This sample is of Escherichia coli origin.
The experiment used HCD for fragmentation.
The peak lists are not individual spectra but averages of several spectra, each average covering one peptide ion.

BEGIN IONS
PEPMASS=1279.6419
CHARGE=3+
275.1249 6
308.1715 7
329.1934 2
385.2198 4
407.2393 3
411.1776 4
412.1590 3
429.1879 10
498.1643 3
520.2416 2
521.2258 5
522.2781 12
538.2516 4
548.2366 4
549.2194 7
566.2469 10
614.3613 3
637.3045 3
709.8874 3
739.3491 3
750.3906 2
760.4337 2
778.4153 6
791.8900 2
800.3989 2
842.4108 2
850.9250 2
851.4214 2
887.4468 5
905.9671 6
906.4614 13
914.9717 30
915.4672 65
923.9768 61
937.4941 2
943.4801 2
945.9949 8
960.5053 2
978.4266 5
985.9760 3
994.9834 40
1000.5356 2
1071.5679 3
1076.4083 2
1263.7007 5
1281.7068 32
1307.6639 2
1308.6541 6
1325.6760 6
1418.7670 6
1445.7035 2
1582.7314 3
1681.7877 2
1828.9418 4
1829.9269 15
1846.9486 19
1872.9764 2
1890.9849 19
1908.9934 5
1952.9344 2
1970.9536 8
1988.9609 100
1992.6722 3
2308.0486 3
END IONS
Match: TFTHAGTENLM[+15.9949]ALVSAMAKQYHHPLAIHLDHHTK
Chance of being right: 0.70
Lower-ranked matches: TFTHAGTENLMALVSAM[+15.9949]AKQYHHPLAIHLDHHTK (0.20)
Fragment assignments (best match):
m/z 385.22: y(3)
m/z 522.28: y(4)
m/z 637.30: y(5)
m/z 750.39: y(6)
m/z 887.45: y(7)
m/z 1000.54: y(8)
m/z 1071.57: y(9)
m/z 1281.71: y(11)
m/z 1418.77: y(12)
m/z 709.89: y(12)(2+)
m/z 778.42: y(13)(2+)
m/z 1846.95: y(15)
m/z 923.98: y(15)(2+)
m/z 1263.70: y(11)-H2O
m/z 1828.94: y(15)-H2O
m/z 1829.93: y(15)-NH3
m/z 914.97: y(15)-H2O(2+)
m/z 915.47: y(15)-NH3(2+)
m/z 275.12: internal HH
m/z 429.19: internal QYH
m/z 566.25: internal QYHH